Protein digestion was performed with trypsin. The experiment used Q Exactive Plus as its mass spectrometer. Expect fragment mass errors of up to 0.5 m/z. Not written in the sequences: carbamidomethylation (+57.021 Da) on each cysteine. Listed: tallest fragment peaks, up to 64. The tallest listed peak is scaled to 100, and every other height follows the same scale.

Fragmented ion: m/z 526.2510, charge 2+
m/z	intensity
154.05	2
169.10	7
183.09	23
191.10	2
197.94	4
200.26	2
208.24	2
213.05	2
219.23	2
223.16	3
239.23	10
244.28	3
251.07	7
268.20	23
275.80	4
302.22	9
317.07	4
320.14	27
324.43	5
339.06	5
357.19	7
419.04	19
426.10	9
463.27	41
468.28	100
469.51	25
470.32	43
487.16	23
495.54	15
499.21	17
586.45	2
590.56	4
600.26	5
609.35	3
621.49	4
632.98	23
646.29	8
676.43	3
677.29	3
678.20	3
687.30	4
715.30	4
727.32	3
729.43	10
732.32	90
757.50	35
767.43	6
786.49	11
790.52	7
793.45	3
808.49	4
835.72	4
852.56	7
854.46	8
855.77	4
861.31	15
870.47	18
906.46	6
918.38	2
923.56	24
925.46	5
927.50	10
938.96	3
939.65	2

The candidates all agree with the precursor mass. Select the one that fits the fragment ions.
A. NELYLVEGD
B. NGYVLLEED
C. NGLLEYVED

Option: A; peptide: NELYLVEGD. Matched b and y ions: 10 for A, 1 for B and 2 for C.

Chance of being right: 0.98
Identified fragments: 191.10 y2+, 320.14 y3+, 339.06 b3-H2O+, 357.19 b3+, 419.04 y4+, 677.29 y6-H2O+, 715.30 b6-NH3+, 732.32 b6+, 861.31 b7+, 918.38 b8+